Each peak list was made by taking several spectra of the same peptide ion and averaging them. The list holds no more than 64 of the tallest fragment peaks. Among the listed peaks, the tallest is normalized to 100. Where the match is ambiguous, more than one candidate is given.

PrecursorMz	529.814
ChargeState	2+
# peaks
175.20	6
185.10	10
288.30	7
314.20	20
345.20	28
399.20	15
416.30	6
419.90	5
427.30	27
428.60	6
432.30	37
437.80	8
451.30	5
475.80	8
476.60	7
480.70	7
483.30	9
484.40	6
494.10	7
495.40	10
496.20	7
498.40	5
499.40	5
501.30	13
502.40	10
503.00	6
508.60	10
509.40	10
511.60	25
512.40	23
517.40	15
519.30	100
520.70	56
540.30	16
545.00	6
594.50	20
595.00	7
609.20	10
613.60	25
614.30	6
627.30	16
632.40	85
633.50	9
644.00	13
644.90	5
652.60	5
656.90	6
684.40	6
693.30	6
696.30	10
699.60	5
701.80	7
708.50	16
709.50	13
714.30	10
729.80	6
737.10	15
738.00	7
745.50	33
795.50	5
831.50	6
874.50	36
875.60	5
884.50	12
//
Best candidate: LAEILSSGIR - very high
Modified residues: none
Protein match: Protein sds23/moc1 (sds23, Q09826)
Order taken from the database: L1-A2
Labelled peaks: y1 at 175.20, b2 at 185.10, y2 at 288.30, b3 at 314.20, y3 at 345.20, a4 at 399.20, b4 at 427.30, y4 at 432.30, y8^2 at 437.80, y5-H2O at 501.30, y5 at 519.30, parent-H2O^2 at 520.70, b5 at 540.30, y6-H2O at 614.30, b6 at 627.30, y6 at 632.40, y6 isotope at 633.50, b7 at 714.30, y7 at 745.50, y8 at 874.50, y8 isotope at 875.60, b9 at 884.50

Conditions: In terms of species, the sample is from Schizosaccharomyces pombe. Fragmentation: CID. Fragment m/z values are accurate only to about 0.5.